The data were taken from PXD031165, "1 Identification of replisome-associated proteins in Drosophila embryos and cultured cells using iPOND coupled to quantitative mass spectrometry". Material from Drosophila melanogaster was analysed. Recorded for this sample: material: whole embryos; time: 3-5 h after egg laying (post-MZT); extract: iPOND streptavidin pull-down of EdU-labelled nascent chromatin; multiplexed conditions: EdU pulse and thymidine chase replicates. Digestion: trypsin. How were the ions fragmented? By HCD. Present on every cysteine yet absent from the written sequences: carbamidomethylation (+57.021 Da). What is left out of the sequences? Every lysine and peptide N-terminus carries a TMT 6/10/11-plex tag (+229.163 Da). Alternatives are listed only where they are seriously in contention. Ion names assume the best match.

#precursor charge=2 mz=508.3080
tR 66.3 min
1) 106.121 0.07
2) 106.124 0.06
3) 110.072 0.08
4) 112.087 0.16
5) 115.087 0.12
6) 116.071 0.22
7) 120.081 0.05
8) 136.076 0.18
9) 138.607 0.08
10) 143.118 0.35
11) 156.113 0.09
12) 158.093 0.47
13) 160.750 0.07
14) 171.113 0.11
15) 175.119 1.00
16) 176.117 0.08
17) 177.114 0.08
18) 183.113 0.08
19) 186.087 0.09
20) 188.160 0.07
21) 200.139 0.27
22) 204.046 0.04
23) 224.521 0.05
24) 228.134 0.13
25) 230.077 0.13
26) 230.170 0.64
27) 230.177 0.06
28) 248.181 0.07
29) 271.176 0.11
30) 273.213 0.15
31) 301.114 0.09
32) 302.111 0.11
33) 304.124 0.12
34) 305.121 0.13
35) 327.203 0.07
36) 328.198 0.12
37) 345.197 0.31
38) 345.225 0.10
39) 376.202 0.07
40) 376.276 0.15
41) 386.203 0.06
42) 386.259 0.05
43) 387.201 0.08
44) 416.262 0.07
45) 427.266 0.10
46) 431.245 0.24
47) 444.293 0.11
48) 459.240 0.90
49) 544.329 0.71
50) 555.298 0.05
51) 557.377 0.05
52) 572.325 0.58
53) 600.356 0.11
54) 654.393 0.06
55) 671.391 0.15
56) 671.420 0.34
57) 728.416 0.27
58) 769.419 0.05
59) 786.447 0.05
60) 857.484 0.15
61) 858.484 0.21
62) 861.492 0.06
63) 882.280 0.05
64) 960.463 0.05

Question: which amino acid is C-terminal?
Arginine (R)

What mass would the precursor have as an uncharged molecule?
The calculation (m/z − 1.00728) × 2 returns 1014.601 Da.

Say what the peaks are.
ion	m/z
y1	175.119
y3	345.225
y4	444.293
y5	557.377
y6	671.420
b1	345.197
b2	459.240
b3	572.325
b4	671.391
b5	728.416
y1-NH3	158.093
y2-NH3	271.176
y3-NH3	328.198
y4-NH3	427.266
y6-NH3	654.393
b3-NH3	555.298
a2	431.245
a3	544.329
internal GI-CO	143.118
internal GI	171.113
internal NI-CO	200.139
internal NI	228.134
internal NIV	327.203
Imm-R-NH3	112.087
cleaved tag	230.170

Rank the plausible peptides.
DNIVGIR, 99%

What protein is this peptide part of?
Chromosome associated protein G, isoform F (Cap-G, A1Z987), residues 1023 to 1029.

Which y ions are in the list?
y1, y3, y4, y5 and y6.

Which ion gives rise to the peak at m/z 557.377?
Ion: y5. m/z: 557.377. Corresponds to the last 5 residues (IVGIR), charge 1+.